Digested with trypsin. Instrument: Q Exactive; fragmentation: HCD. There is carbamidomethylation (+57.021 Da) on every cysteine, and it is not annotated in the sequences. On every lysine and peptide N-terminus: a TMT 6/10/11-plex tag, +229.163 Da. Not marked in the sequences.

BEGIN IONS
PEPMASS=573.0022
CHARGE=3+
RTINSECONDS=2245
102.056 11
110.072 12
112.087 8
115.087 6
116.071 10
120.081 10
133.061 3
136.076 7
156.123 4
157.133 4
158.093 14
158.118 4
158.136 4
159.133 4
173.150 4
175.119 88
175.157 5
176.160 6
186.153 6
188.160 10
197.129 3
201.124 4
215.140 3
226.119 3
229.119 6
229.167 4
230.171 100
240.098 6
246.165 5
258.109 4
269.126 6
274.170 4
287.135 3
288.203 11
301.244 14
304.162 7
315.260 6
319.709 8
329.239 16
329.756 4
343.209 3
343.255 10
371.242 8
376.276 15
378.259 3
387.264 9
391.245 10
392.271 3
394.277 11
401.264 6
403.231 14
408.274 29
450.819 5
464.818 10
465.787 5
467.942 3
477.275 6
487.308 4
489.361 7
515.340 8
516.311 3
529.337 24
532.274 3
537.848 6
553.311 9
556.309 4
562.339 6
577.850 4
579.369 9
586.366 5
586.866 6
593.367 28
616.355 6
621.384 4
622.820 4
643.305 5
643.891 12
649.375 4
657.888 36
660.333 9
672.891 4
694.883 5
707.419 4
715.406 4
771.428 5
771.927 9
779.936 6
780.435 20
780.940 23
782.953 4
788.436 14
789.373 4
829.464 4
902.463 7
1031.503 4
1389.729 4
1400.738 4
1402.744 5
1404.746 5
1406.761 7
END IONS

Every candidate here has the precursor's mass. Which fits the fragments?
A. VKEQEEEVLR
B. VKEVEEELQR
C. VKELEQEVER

C
Matched b and y ions by option: 9 for A, 6 for B and 16 for C.

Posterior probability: 99%
Peak labels: 102.06 imm. E, 112.09 imm. R-17, 158.09 y1-17, 175.12 y1, 230.17 whole tag, 287.14 y2-17, 301.24 a1, 304.16 y2, 329.24 b1, 403.23 y3, 408.27 b3^2, 464.82 b4^2, 529.34 b5^2, 532.27 y4, 593.37 b6^2, 643.31 y5-17, 649.38 b7-17^2, 657.89 b7^2, 660.33 y5, 694.88 y9^2, 707.42 b8^2, 789.37 y6, 902.46 y7, 1031.50 y8